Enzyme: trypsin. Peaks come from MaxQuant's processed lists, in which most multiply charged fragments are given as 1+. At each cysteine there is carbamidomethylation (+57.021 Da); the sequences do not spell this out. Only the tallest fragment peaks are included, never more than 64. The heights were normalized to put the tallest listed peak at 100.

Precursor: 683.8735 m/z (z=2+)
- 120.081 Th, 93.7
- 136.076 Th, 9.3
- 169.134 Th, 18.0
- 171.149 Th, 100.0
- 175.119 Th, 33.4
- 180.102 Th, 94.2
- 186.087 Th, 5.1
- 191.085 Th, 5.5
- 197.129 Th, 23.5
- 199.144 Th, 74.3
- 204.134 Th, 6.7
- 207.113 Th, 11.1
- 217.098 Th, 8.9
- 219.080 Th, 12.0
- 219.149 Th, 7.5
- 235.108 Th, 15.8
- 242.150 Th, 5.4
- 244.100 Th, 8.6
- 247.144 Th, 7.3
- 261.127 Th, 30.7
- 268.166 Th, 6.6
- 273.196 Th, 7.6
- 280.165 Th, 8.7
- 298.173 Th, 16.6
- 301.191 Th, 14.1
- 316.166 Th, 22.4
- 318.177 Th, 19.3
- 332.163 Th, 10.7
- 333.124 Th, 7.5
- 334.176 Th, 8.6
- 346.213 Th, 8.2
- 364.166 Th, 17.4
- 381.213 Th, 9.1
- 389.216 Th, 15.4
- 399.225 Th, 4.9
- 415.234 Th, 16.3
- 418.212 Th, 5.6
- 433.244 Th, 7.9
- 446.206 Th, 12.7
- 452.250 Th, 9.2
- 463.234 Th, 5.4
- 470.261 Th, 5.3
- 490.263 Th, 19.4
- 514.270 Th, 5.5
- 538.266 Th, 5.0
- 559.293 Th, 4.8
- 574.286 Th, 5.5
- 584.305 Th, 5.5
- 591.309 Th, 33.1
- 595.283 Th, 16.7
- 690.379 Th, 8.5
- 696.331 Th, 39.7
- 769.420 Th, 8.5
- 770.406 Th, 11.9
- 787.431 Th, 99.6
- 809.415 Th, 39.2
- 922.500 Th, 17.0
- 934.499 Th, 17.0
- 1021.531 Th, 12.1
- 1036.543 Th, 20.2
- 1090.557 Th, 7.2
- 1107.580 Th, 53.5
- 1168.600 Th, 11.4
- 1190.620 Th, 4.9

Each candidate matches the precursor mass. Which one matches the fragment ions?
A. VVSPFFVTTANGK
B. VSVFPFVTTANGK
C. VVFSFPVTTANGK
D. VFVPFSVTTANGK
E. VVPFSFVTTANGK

Answer: C
How many b and y ions does each candidate match? 8 for A, 8 for B, 13 for C, 9 for D and 8 for E.

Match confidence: 0.99
Annotated peaks:
y2: 204.134
y3: 318.177
y4: 389.216
y5: 490.263
y6: 591.309
y7: 690.379
y8: 787.431
y9: 934.499
y10: 1021.531
y11: 1168.600
b2: 199.144
b3: 346.213
b4: 433.244
y6-NH3: 574.286
y8-H2O: 769.420
y8-NH3: 770.406
b4-H2O: 415.234
a2: 171.149
int. PV-CO: 169.134
int. AN: 186.087
int. PV: 197.129
int. FS-CO: 207.113
int. FS-H2O: 217.098
int. VF-CO: 219.149
int. FS: 235.108
int. VF: 247.144
int. VFS-H2O: 316.166
int. SFP: 332.163
int. VFS: 334.176
int. PVTT: 399.225
int. PVTTA: 470.261
int. PVTTAN: 584.305
imm(F): 120.081